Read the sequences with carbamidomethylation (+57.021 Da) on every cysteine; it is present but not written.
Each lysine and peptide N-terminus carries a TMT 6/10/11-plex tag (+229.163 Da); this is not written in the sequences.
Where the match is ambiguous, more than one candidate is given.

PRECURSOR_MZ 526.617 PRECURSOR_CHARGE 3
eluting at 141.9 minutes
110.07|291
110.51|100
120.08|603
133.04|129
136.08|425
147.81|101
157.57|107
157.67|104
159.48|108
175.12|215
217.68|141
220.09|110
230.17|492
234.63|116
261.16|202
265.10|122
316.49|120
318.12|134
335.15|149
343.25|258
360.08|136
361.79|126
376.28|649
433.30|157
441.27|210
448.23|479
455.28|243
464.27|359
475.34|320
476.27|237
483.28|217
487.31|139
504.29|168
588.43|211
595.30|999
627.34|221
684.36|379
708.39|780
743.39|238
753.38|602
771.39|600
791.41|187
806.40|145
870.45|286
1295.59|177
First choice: SFYGSVLFLCR (confidence 99%)
Modified residues: only the fixed ones
Chemical formula: C71[13C]4H113N16[15N]O18S
Calculated monoisotopic mass: 1576.8275 Da
Share of listed intensity explained: 59%
Bonds covered: 9 of 10
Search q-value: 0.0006
Protein match: Fatty acid synthase (FASN, A0ABI7YDG3)
Organism: Felis catus
Observed mass: 1576.829 Da
Order not shown by the fragments: S1-F2
Peaks accounted for:
595.30,y(4)
708.39,y(5)
120.08,F immonium
753.38,b(5)-H2O
771.39,b(5)
230.17,intact tag
448.23,y(3)
136.08,Y immonium
684.36,b(4)
464.27,b(2)
870.45,b(6)
743.39,a(5)
627.34,b(3)
175.12,y(1)
261.16,int. LF
335.15,y(2)
318.12,y(2)-NH3
133.04,C(cam) immonium

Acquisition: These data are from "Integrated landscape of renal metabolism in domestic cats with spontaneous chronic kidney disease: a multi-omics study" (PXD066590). Species: Felis catus. The sample: material: kidney medulla. The digestion used trypsin. For these measurements the instrument was Orbitrap Fusion Lumos.